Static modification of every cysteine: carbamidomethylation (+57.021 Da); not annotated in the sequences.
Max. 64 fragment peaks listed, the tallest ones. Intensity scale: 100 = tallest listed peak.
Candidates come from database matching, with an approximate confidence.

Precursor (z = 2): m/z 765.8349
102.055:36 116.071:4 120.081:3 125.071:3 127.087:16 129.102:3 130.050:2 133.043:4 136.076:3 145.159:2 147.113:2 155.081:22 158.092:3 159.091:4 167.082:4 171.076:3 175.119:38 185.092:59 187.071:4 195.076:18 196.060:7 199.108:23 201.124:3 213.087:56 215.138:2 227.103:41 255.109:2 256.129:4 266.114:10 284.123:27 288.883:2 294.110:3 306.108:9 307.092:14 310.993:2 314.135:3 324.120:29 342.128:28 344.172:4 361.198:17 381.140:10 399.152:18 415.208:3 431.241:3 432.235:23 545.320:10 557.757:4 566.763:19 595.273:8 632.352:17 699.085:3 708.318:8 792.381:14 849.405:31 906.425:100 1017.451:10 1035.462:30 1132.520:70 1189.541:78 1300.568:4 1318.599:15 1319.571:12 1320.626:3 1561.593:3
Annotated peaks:
| m/z | ion |
|---|---|
| 175.119 | y1 |
| 361.198 | y2 |
| 432.235 | y3 |
| 545.320 | y4 |
| 632.352 | y5 |
| 792.381 | y6 |
| 849.405 | y7 |
| 906.425 | y8 |
| 1035.462 | y9 |
| 1132.520 | y10 |
| 566.763 | y10++ |
| 1189.541 | y11 |
| 595.273 | y11++ |
| 708.318 | y13++ |
| 213.087 | b2 |
| 342.128 | b3 |
| 399.152 | b4 |
| 158.092 | y1-NH3 |
| 344.172 | y2-NH3 |
| 415.208 | y3-NH3 |
| 1017.451 | y9-H2O |
| 557.757 | y10-H2O++ |
| 1300.568 | y12-H2O |
| 195.076 | b2-H2O |
| 324.120 | b3-H2O |
| 381.140 | b4-H2O |
| 185.092 | a2 |
| 314.135 | a3 |
| 127.087 | GP-CO internal |
| 155.081 | GP internal |
| 187.071 | EG internal |
| 199.108 | PE-CO internal |
| 201.124 | SL internal |
| 227.103 | PE internal |
| 266.114 | PEG-H2O internal |
| 284.123 | PEG internal |
| 102.055 | imm. E |
| 133.043 | imm. C(cam) |
| 159.091 | imm. W |
Top candidate: DPEGPEGGCSLAWR
Estimated confidence: very strong, 99%
Modifications: only the fixed ones
Theoretical neutral mass: 1529.6569 Da
Explained intensity: 89%
Bonds covered: 13 of 13
Source protein: Long-chain fatty acid transport protein 3 (SLC27A3, Q5K4L6)
Residues: 57-70
Taxon: Homo sapiens
Precursor neutral mass: 1529.655 Da

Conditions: Sample species: Homo sapiens. The study characterises protein phosphorylation changes in human primary macrophages infected with influenza A virus (H3N2 Udorn) for 6 hours, compared with uninfected cells. Digested lysates were fractionated by strong cation exchange, and the fractions were phosphopeptide-enriched and analysed by LC-MS/MS. Ion dissociation was performed by HCD.